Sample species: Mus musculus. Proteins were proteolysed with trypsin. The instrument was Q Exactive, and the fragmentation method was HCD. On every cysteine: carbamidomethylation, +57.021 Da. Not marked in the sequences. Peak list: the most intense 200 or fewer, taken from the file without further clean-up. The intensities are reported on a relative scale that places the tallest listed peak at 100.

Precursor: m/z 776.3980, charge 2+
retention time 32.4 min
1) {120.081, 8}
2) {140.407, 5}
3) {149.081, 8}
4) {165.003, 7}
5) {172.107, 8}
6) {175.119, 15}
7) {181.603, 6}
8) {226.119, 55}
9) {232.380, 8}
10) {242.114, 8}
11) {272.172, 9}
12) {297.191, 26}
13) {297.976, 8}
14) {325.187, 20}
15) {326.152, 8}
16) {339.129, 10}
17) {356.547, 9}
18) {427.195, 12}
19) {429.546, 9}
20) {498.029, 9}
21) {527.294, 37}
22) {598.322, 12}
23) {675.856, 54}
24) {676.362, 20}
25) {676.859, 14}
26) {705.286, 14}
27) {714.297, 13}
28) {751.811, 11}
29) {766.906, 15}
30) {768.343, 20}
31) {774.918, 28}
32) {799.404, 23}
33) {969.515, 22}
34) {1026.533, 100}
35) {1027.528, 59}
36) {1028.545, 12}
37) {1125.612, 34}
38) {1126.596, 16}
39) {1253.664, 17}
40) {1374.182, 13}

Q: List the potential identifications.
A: NSPGAVGGLSNAPGTPR (99%)

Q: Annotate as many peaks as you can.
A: y1 = 175.12, y2 = 272.17, y5 = 527.29, y6 = 598.32, y8 = 799.40, y10 = 969.52, y11 = 1026.53, y12 = 1125.61, y14 = 1253.66, y15++ = 675.86, b5 = 427.20, b4-NH3 = 339.13, int PGA = 226.12, int SPG = 242.11, int PGAV = 325.19, y15++ isotope = 676.36, y15++ 2nd isotope = 676.86, y11 isotope = 1027.53

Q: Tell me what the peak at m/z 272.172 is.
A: The ion y2 accounts for m/z 272.172: the last 2 residues (PR), charge 1+.

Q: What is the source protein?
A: Single stranded DNA binding protein 4 (Ssbp4, Q3U4B1), residues 319 to 335.